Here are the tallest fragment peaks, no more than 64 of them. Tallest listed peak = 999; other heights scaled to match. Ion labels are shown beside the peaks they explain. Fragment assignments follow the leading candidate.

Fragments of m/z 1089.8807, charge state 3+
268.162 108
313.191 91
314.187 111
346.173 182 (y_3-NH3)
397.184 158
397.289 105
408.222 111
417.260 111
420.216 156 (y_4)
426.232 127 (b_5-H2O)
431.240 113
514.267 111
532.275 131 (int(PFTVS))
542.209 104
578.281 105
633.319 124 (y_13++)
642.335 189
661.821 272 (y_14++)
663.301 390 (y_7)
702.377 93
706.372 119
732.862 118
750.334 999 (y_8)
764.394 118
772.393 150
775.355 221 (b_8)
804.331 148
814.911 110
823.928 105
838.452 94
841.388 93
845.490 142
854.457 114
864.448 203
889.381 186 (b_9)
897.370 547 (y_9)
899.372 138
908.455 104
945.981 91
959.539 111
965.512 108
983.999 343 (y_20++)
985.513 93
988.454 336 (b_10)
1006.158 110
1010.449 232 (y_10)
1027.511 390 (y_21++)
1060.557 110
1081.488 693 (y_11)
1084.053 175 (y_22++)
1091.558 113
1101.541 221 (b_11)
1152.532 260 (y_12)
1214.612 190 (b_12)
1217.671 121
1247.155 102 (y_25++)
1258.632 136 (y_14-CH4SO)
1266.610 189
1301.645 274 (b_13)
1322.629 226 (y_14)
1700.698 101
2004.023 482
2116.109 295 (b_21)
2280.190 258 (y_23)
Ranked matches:
1. AIASTTDDNVLLSPFTVSLGLAALM[Oxidation]SGADGSTR [fairly confident]
PTMs: oxidation on M25; Formula: C139H231N37O51S; Mass error: -4.2 ppm; Intensity explained: 60%; Backbone bonds with an ion: 15 of 32

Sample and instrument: Protease used: trypsin. Run on timsTOF Pro.